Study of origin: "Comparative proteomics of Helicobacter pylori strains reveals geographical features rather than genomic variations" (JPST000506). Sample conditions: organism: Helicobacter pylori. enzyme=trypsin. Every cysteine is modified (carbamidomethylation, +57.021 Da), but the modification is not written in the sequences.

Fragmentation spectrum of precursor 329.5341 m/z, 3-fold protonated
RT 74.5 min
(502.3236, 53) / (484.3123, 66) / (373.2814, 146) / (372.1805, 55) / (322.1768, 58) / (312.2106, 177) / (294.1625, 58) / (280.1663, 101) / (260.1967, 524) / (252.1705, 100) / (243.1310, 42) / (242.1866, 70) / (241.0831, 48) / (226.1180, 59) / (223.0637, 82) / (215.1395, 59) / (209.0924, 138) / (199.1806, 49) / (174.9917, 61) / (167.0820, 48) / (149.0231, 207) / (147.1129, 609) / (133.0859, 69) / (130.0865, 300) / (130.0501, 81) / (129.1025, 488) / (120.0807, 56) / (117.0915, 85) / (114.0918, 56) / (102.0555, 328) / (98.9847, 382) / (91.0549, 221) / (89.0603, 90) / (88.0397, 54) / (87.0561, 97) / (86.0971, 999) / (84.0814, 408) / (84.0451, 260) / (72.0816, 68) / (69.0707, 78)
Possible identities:
* NKLEEILK (confidence 0.99)
Molecular formula: C44H79N11O14; Calculated mass: 985.5808 Da; Error: -0.3 ppm; Bonds covered: 4 of 7; Protein match: Carbamoyl phosphate synthase small chain (carA, O25835); Organism: Helicobacter pylori; Order not fixed by the main ion series: N1-E4
Labelled peaks: imm E-H2O = 84.05, imm K-NH3 = 84.08, imm L/I = 86.10, a1 = 87.06, imm E = 102.06, y1-H2O = 129.10, y1-NH3 = 130.09, y1 = 147.11, b2-NH3 = 226.12, y2-H2O = 242.19, y2 = 260.20, y3 = 373.28, y4-H2O = 484.31, y4 = 502.32